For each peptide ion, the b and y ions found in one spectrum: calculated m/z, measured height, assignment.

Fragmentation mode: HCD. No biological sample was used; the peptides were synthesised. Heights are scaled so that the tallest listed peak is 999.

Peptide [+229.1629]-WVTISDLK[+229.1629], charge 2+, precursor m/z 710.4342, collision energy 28
376.276	210	y1
416.250	509	b1
489.360	999	y2
515.318	470	b2
604.387	100	y3
616.366	180	b3
691.419	410	y4
729.450	210	b4
804.503	140	y5
905.551	380	y6
931.509	579	b6
1004.619	270	y7
1044.593	60	b7

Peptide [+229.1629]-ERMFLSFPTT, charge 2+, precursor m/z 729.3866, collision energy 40
120.066	110	y1
221.113	519	y2
318.166	629	y3
359.213	180	b1
453.757	300	b5²⁺
465.234	50	y4
497.273	999	b6²⁺
515.314	170	b2
570.807	310	b7²⁺
619.334	170	b8²⁺
646.354	70	b3
669.858	30	b9²⁺
793.423	170	b4
906.507	170	b5
993.539	470	b6
1099.560	30	y9
1140.607	190	b7

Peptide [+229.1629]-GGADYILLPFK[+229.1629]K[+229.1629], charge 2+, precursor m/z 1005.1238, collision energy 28
287.192	30	b1
376.276	140	y1
415.250	70	b3
530.277	619	b4
693.341	120	b5
733.534	50	y2
740.489	190	y8²⁺
806.425	230	b6
817.490	130	b11²⁺
919.509	370	b7
977.655	999	y4
1032.593	759	b8
1090.739	190	y5
1203.823	150	y6
1316.907	50	y7
1479.970	140	y8

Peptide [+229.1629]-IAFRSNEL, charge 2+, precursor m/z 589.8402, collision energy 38
132.102	170	y1
261.145	50	y2
343.254	899	b1
359.234	569	b4²⁺
375.187	10	y3
402.750	160	b5²⁺
414.291	999	b2
459.772	310	b6²⁺
462.219	20	y4
524.293	849	b7²⁺
561.360	749	b3
618.321	80	y5
765.389	130	y6
804.493	40	b5
836.426	779	y7

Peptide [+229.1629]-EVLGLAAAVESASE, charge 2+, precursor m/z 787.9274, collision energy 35
148.060	143	y1
235.092	457	y2
306.130	57	y3
359.213	114	b1
393.162	29	y4
458.281	200	b2
571.365	228	b3
628.387	514	b4
741.471	770	b5
812.508	799	b6
883.545	742	b7
954.582	999	b8
1053.651	171	b9
1182.693	86	b10

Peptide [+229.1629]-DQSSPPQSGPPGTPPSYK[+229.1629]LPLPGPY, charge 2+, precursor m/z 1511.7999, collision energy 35
279.134	430	y2
336.155	170	y3
345.197	260	b1
433.208	999	y4
473.256	200	b2
546.292	60	y5
560.288	310	b3
643.345	170	y6
647.320	969	b4
744.373	70	b5
756.429	120	y7
779.448	30	y12²⁺
955.535	100	y16²⁺
969.484	310	b7
1056.516	380	b8
1113.537	490	b9
1134.089	470	b18²⁺
1188.644	360	y21²⁺
1190.631	689	b19²⁺
1210.590	100	b10
1239.157	90	b20²⁺
1276.750	40	y9
1295.699	619	b21²⁺
1363.782	40	y10
1364.664	50	b12
1372.737	60	b23²⁺
1460.835	50	y11
1465.712	400	b13
1557.888	470	y12
1813.010	30	y15
1910.062	60	y16

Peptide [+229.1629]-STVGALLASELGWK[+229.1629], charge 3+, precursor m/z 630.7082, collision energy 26
366.734	30	y4²⁺
376.276	360	y1
474.771	10	y6²⁺
510.290	10	y7²⁺
517.318	20	b3
562.355	480	y2
574.340	20	b4
619.377	999	y3
645.377	120	b5
732.461	240	y4
758.461	410	b6
861.503	50	y5
871.545	170	b7
942.582	160	b8
948.535	100	y6
1019.572	40	y7
1029.614	40	b9
1158.657	80	b10
1328.762	50	b12

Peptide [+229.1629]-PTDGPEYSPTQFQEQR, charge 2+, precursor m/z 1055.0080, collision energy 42
175.119	290	y1
303.178	350	y2
428.271	160	b2
432.220	50	y3
543.298	999	b3
560.279	70	y4
600.319	170	b4
697.372	30	b5
707.347	80	y5
826.414	250	b6
835.406	40	y6
989.478	120	b7
1033.506	120	y8
1076.510	100	b8
1120.538	40	y9
1283.601	80	y10
1509.697	20	y12
1566.718	170	y13

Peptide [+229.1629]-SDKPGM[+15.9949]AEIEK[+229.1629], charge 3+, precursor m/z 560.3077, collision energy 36
280.666	20	b3²⁺
309.705	20	y3²⁺
357.703	60	b5²⁺
376.276	629	y1
431.221	120	b6²⁺
432.229	20	b2
466.739	110	b7²⁺
505.318	959	y2
531.260	90	b8²⁺
560.324	999	b3
587.802	20	b9²⁺
618.402	829	y3
714.398	110	b5
747.445	380	y4
818.482	370	y5
861.434	50	b6
932.471	20	b7
965.518	20	y6
1022.539	30	y7
1061.513	50	b8

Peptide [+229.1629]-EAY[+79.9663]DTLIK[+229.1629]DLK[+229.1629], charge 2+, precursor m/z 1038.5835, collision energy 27
359.213	150	b1
376.276	250	y1
430.250	30	b2
489.360	999	y2
604.387	140	y3
644.934	70	y7²⁺
673.280	60	b3
736.894	50	b8²⁺
788.307	460	b4
794.407	200	b9²⁺
850.949	80	b10²⁺
859.481	180	y10²⁺
961.645	120	y4
1002.438	50	b6
1074.729	60	y5
1115.522	120	b7
1187.813	30	y6
1288.860	230	y7
1472.780	40	b8
1587.807	170	b9